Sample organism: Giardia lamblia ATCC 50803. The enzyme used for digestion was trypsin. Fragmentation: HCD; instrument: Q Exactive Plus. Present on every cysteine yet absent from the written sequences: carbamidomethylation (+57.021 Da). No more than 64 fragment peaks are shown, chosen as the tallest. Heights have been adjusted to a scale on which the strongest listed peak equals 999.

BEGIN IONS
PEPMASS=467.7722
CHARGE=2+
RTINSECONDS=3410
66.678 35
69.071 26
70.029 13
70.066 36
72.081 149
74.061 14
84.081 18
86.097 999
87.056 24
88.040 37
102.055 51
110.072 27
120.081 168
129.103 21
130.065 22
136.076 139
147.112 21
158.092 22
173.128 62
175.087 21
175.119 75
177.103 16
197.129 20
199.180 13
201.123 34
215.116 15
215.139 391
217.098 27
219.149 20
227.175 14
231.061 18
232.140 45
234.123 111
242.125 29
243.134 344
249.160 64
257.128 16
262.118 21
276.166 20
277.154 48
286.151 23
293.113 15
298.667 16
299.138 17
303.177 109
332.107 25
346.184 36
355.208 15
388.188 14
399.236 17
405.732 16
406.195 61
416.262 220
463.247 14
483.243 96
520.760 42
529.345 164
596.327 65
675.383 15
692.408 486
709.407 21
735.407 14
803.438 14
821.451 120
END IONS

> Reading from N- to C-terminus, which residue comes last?
Arginine, written R.

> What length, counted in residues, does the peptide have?
8 residues in total.

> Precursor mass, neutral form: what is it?
933.530 Da, found by subtracting 1.00728 from the m/z and multiplying the difference by 2.

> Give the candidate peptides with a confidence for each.
1. IEYLLAGR (99%)

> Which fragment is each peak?
Imm-L/I (86.097), y6 (692.408), a2 (215.139), b2 (243.134), y4 (416.262), y5 (529.345), Imm-Y (136.076), y7 (821.451), y3 (303.177), y1 (175.119), internal-YL-CO (249.160), b3 (406.195), Imm-E (102.055), internal-YL (277.154), y2 (232.140), y3-NH3 (286.151), y1-NH3 (158.092), y4-NH3 (399.236), internal-EY (293.113), y6-NH3 (675.383), y2-NH3 (215.116), internal-LL (227.175), y7-H2O (803.438), b3-H2O (388.188), internal-LL-CO (199.180)

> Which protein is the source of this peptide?
40S ribosomal protein S3 (GL50803_007999, A8B8Z2, Giardia intestinalis), residues 75 to 82.

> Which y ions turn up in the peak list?
y1, y2, y3, y4, y5, y6 and y7.